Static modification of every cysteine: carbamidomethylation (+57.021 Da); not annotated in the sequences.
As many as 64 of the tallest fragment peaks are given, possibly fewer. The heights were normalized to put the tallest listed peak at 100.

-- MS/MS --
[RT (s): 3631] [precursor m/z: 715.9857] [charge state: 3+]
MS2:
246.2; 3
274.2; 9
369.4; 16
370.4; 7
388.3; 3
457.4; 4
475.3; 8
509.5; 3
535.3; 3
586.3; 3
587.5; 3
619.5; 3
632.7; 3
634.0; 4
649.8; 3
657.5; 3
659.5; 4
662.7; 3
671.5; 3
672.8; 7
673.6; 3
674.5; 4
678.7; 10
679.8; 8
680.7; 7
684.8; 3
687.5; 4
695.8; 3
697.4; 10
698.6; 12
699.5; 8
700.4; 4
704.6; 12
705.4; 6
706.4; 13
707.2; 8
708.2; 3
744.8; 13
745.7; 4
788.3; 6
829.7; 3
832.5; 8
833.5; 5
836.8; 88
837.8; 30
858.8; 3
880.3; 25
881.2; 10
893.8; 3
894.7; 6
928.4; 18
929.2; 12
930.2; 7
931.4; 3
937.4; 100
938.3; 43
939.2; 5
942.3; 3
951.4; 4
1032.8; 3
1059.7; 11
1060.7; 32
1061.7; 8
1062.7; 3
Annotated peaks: 832.5 is y7, 509.5 is y9^2, 744.8 is y13^2, 836.8 is y15^2, 880.3 is y16^2, 937.4 is y17^2, 678.7 is y18^3, 274.2 is b2, 388.3 is b3, 475.3 is b4, 659.5 is b6, 706.4 is b13^2, 457.4 is b4-H2O, 697.4 is b13-H2O^2, 833.5 is y7 isotope
Proposed peptide: LCNSPSPQMNGKPCEGE(+14.02)AR
How sure: 45%
Competing matches: LCNSPSPQMNGKPCE(+14.02)GEAR 45%; other 10%
The site of the modification is ambiguous.
Source protein: Thrombospondin-1 (THBS1, P07996); Species: Homo sapiens; Neutral mass: 2144.935 Da

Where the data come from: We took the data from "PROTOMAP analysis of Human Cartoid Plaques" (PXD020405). Sample: Homo sapiens. The sample: material: carotid atherosclerotic plaque tissue; clinical group: carotid atherosclerosis; method: SDS-PAGE in-gel tryptic digest, label-free LC-MS/MS; fraction: gel band 2. Proteolysis was carried out with trypsin. Precursor fragmentation: CID. Expect fragment mass errors of up to 0.5 m/z.